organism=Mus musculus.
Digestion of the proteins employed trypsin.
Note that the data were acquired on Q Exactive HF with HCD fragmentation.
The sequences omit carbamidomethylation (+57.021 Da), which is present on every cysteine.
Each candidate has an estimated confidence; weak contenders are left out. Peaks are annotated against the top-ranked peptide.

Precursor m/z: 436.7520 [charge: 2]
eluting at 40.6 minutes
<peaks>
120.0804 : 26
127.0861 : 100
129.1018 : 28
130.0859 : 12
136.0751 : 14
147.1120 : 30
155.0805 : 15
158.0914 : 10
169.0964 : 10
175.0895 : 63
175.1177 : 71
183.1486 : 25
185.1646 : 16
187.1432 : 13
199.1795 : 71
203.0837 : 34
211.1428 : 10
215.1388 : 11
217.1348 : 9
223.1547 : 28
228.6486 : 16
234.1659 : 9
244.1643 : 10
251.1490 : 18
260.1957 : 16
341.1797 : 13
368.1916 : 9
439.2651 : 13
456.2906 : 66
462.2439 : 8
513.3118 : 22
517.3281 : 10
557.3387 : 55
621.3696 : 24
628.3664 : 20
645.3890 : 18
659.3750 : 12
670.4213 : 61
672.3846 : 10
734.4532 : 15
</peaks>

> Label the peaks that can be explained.
y(1) +R at 175.1177, y(4) +PAL at 456.2906, y(4)++ at 228.6486, y(5) +T at 557.3387, y(6) +I at 670.4213, b(2) +AM at 203.0837, y(1)-NH3 at 158.0914, y(4)-NH3 at 439.2651, a(2) at 175.0895

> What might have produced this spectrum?
AMITPALR
Est. probability: 99%
Not ruled out: none

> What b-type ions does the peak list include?
b2.